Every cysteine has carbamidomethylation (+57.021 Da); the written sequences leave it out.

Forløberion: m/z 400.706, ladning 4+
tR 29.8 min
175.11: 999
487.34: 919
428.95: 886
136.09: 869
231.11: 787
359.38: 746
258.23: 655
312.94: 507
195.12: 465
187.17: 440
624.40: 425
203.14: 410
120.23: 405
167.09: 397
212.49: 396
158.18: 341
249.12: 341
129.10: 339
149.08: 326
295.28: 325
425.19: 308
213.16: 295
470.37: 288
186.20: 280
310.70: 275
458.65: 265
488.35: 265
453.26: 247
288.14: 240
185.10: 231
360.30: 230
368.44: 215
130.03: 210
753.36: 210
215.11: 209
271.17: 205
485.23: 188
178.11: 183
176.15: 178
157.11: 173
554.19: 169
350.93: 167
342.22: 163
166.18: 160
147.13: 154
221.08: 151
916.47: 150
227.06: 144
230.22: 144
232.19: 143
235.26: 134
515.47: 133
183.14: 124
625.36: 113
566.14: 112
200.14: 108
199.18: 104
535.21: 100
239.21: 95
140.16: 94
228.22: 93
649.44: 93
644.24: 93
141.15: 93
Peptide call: QFGHTLYEHQALR
Posterior probability: 99%
Calculated mass: 1598.7954 Da | Bond coverage: 9 of 12 | From protein: Acyl-[acyl-carrier-protein] dehydrogenase MbtN (mbtN, I7FZF6) | Location: 273-285 | Stretches of unproven order: Q1-H4
Peak annotations: 120.23 immonium F | 136.09 immonium Y | 157.11 y(1)-H2O | 175.11 y(1) | 271.17 y(2)-NH3 | 288.14 y(2) | 312.94 y(5)++ | 342.22 y(3)-NH3 | 359.38 y(3) | 360.30 y(3) M+1 | 453.26 b(4)-NH3 | 458.65 y(7)++ | 487.34 y(4) | 488.35 y(4) M+1 | 515.47 y(8)++ | 566.14 y(9)++ | 624.40 y(5) | 625.36 y(5) M+1 | 753.36 y(6) | 916.47 y(7)

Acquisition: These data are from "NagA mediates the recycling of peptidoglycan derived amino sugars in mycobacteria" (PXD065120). The material is from Mycolicibacterium smegmatis. Experimental condition: material: whole cells; medium: Middlebrook 7H9; time: mid-exponential phase (OD600 0.8); genotype: wild type. Proteolysis: trypsin. Analysis was carried out on Orbitrap Fusion. Fragments were measured at unit resolution, so match them within 0.5 m/z.